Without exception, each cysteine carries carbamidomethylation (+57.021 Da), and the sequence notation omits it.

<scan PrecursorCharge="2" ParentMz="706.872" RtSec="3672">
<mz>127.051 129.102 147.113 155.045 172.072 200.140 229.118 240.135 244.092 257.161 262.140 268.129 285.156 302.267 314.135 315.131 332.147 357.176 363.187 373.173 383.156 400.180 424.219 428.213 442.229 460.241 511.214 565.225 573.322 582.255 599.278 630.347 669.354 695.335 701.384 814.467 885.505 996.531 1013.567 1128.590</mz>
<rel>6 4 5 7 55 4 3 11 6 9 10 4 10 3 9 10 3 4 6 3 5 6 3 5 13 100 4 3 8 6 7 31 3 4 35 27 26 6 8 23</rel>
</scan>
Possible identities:
  GNIDQALAGLPTDK, 99%
Formula: C60H101N17O22 | Calculated mass: 1411.7307 Da | Explained intensity: 93% | Bond coverage: 12 of 13 | Protein match: NAD(P)-binding domain-containing protein (Esi_0120_0054, D7FIH3) | Taxon: Ectocarpus siliculosus | Observed mass: 1411.729 Da
Ion assignments:
* 147.113 = y(1)
* 262.140 = y(2)
* 363.187 = y(3)
* 460.241 = y(4)
* 573.322 = y(5)
* 630.347 = y(6)
* 701.384 = y(7)
* 814.467 = y(8)
* 885.505 = y(9)
* 1013.567 = y(10)
* 1128.590 = y(11)
* 172.072 = b(2)
* 285.156 = b(3)
* 400.180 = b(4)
* 599.278 = b(6)
* 129.102 = y(1)-H2O
* 442.229 = y(4)-H2O
* 996.531 = y(10)-NH3
* 669.354 = y(13)-H2O²⁺
* 155.045 = b(2)-NH3
* 268.129 = b(3)-NH3
* 383.156 = b(4)-NH3
* 511.214 = b(5)-NH3
* 582.255 = b(6)-NH3
* 695.335 = b(7)-NH3
* 257.161 = a(3)
* 229.118 = int ID
* 244.092 = int DQ
* 314.135 = int PTD
* 315.131 = int DQA
* 357.176 = int IDQ
* 428.213 = int IDQA

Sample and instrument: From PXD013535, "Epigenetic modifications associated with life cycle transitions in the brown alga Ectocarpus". Material from Ectocarpus siliculosus was analysed. The sample: strain: Ec32; material: histones from isolated nuclei; extract: acid-extracted histones, SDS-PAGE gel band, protease digest. Digested with trypsin. Fragmentation was carried out by HCD, with Q Exactive HF-X as the instrument.